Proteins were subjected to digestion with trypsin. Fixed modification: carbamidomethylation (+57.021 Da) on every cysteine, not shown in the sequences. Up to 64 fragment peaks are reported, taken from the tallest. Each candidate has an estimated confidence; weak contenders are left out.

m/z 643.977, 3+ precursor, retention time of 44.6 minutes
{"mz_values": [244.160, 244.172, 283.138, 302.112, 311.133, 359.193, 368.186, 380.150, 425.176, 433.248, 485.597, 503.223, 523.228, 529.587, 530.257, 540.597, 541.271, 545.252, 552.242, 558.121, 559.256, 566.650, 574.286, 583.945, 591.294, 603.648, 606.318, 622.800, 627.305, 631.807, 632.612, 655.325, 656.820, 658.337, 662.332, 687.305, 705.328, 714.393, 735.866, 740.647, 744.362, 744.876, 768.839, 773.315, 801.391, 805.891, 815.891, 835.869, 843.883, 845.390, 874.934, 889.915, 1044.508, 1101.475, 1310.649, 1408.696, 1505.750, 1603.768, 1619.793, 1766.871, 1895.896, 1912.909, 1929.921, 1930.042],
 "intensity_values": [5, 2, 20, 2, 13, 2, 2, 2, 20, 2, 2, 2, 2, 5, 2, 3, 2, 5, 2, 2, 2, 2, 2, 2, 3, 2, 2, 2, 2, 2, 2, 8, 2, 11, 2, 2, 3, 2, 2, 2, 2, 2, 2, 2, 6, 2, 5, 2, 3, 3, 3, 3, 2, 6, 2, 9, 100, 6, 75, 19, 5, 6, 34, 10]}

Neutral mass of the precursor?
From (m/z − 1.00728) × 3 we get 1928.909 Da.

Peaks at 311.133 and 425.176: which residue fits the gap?
The separation is 114.043, consistent with asparagine (N) at residue mass 114.043.

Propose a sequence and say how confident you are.
#1 YFNPVGAHESGLLGEDPK: near certain, 99%

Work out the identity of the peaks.
y2 244.16; y3 359.19; y5 545.25; y6 658.34; y10 1044.51; y11 2+ 591.29; y13 2+ 655.33; y14 1408.70; y15 1505.75; y16 1619.79; y17 1766.87; b2 311.13; b3 425.18; b16 2+ 843.88; y15-H2O 2+ 744.36; y15-NH3 2+ 744.88; y16-H2O 2+ 801.39; y17-H2O 2+ 874.93; a2 283.14; parent 1929.92

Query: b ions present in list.
b2, b3 and b16.

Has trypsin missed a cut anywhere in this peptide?
Missed sites: 0.